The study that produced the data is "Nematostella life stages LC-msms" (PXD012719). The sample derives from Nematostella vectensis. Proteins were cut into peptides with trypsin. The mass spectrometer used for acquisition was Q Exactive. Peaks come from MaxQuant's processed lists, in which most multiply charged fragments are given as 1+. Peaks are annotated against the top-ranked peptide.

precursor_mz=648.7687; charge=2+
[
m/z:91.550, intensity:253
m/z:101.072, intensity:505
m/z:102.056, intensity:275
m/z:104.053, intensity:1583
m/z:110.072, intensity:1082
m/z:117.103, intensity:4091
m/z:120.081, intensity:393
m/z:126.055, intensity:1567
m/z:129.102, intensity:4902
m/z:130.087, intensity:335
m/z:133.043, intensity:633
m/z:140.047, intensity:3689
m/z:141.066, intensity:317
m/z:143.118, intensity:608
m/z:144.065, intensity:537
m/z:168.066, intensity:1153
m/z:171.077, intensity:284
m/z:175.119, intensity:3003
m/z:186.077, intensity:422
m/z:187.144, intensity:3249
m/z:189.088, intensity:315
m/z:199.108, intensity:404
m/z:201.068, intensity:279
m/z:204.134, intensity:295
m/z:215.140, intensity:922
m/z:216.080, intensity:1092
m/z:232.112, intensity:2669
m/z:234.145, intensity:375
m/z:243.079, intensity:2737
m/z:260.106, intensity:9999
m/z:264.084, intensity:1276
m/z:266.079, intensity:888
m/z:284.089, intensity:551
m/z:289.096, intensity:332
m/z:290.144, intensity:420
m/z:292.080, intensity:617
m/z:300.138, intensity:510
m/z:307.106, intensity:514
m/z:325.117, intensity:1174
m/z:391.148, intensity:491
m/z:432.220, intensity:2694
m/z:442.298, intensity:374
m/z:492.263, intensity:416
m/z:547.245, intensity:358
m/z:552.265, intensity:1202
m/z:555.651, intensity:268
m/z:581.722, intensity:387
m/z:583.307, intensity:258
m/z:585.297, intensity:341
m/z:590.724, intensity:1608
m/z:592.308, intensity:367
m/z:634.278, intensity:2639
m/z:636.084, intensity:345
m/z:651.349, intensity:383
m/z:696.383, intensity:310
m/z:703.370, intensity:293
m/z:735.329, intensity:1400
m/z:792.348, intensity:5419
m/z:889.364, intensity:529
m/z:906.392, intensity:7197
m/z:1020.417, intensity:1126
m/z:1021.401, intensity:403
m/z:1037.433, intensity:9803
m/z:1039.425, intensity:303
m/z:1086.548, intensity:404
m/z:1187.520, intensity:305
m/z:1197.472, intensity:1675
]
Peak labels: 175.119 y1+ +R | 290.144 y2+ +D | 432.220 y4+ +AA | 547.245 y5+ +D | 634.278 y6+ +S | 735.329 y7+ +T | 792.348 y8+ +G | 906.392 y9+ +N | 1037.433 y10+ +M | 1197.472 y11+ +C(+57.02) | 260.106 b2+ +VC(+57.02) | 391.148 b3+ +M | 889.364 y9-NH3+ | 590.724 y11-NH3++ | 232.112 a2+ | 171.077 internal TS-H2O | 189.088 internal TS | 264.084 internal C(+57.02)M-CO | 292.080 internal C(+57.02)M | 104.053 imm(M) | 133.043 imm(C(cam))
Peptide: VC(+57.02)MNGTSDAADR
Confidence: very strong
Formula: C48H81N17O21S2 | Monoisotopic mass: 1295.5234 Da | Intensity explained: 57% | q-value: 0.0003 | Order not fixed by the main ion series: none